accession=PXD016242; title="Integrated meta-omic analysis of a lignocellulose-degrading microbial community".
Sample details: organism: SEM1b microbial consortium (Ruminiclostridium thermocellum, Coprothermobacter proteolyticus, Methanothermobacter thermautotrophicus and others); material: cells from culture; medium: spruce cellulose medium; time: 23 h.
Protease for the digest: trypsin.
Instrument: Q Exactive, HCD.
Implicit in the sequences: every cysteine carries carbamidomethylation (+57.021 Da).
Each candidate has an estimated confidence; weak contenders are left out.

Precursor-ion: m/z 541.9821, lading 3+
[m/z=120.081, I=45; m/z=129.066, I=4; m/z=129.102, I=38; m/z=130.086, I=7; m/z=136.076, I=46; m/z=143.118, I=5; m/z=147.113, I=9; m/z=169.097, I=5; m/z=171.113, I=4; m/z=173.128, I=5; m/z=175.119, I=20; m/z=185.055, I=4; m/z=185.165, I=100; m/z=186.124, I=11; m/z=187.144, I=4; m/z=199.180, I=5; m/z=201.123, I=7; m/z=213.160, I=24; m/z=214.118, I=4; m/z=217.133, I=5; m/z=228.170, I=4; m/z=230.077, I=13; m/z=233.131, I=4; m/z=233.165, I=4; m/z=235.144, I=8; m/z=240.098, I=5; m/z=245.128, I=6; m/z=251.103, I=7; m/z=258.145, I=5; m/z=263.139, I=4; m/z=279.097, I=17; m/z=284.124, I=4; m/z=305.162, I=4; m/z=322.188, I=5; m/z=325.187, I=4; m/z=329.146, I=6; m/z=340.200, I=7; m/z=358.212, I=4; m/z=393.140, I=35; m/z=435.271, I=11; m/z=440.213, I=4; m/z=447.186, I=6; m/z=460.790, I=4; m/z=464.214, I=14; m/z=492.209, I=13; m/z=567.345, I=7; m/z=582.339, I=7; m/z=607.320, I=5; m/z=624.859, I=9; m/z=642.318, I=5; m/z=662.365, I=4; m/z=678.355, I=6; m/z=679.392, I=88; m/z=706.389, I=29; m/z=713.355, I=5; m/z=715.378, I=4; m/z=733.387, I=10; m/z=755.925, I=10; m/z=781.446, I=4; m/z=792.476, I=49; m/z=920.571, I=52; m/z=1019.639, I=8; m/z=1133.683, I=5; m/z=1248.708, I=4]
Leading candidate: LVYDNVKLPFLFR
Probability correct: 99%
Modified residues: none
Molecular formula: C80H122N18O18
Calculated monoisotopic mass: 1622.9184 Da
Precursor error: +3.7 ppm
Explained intensity: 79%
Bond coverage: 12 of 12
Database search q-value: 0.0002
Interpreted peaks: immonium F at 120.081, immonium Y at 136.076, y1 at 175.119, a2 at 185.165, internal-NV-CO at 186.124, b2 at 213.160, internal-NV at 214.118, internal-PF-CO at 217.133, internal-VK at 228.170, internal-DN at 230.077, internal-VY-CO at 235.144, internal-PF at 245.128, internal-YD-CO at 251.103, internal-VY at 263.139, internal-YD at 279.097, y2-NH3 at 305.162, y2 at 322.188, internal-DNV at 329.146, y5(2+) at 340.200, b3-H2O at 358.212, internal-YDN at 393.140, y3 at 435.271, y7(2+) at 460.790, internal-VYDN at 492.209, y9(2+) at 567.345, y4 at 582.339, y10(2+) at 624.859, y5-NH3 at 662.365, y5 at 679.392, y11(2+) at 706.389, y12(2+) at 755.925, y6 at 792.476, y7 at 920.571, y8 at 1019.639, y9 at 1133.683, y10 at 1248.708